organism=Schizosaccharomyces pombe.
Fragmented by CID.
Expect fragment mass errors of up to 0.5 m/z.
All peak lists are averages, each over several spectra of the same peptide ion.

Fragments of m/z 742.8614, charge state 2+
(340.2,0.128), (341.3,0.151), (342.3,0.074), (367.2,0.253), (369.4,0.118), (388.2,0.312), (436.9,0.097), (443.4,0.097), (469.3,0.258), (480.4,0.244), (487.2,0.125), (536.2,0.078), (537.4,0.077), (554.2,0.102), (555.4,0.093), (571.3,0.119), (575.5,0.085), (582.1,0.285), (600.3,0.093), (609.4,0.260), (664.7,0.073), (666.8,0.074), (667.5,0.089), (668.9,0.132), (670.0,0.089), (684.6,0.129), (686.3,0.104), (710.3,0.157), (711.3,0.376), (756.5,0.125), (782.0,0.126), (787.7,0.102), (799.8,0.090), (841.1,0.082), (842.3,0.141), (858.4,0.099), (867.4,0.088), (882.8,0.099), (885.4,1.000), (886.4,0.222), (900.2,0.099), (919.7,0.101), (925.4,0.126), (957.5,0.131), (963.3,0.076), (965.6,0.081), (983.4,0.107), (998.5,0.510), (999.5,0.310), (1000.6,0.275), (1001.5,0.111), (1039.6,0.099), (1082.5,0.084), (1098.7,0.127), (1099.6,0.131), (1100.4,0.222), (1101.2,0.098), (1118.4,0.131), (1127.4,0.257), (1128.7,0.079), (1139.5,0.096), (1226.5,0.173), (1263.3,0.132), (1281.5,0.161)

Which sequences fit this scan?
EEVEIEFELYGK (prob. 0.99)

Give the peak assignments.
  340.2 b3-18
  367.2 y3
  443.4 y7(2+)
  469.3 b4-18
  480.4 y4
  487.2 b4
  582.1 b5-18
  600.3 b5
  609.4 y5
  711.3 b6-18
  756.5 y6
  858.4 b7-18
  867.4 y7-18
  885.4 y7
  886.4 y7 iso1
  998.5 y8
  999.5 y8 iso1
  1100.4 b9-18
  1118.4 b9
  1127.4 y9
  1226.5 y10
  1281.5 b10

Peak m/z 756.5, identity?
The identity of the m/z 756.5 peak is y6: the last 6 residues (FELYGK), charge 1+.

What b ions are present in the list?
b4, b5, b9 and b10.

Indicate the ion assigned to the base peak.
The signal at m/z 885.4 corresponds to y7, namely the last 7 residues (EFELYGK), charge 1+.

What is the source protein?
Dihydrofolate reductase (dfr1, P36591), residues 436 to 447.